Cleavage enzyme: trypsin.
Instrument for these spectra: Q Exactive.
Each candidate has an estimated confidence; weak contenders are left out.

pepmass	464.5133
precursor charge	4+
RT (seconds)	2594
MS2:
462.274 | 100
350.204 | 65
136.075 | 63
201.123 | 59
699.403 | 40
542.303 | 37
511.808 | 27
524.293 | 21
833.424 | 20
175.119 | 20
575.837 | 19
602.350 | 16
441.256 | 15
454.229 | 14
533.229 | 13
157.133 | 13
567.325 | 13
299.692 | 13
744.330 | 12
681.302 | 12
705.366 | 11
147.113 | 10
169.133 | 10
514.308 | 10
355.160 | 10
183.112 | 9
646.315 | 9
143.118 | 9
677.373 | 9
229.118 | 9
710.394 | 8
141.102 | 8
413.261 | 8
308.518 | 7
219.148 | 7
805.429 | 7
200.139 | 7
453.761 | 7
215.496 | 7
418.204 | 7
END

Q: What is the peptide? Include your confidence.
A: RVGGATYQVPVEVRPAR
Probability correct: 0.99

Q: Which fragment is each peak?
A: imm(Y) 136.08, y1 175.12, int(VE-CO) 201.12, int(VE) 229.12, y5(2+) 299.69, y8(3+) 308.52, a5 413.26, b5 441.26, y8-NH3(2+) 453.76, y8(2+) 462.27, y9(2+) 511.81, a6 514.31, b6-H2O 524.29, b6 542.30, y10-NH3(2+) 567.33, y10(2+) 575.84, a7 677.37, b7 705.37, y6-NH3 710.39, a8 805.43, b8 833.42

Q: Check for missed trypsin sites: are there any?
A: n = 1; after R1.

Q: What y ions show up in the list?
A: y1, y5, y8, y9 and y10.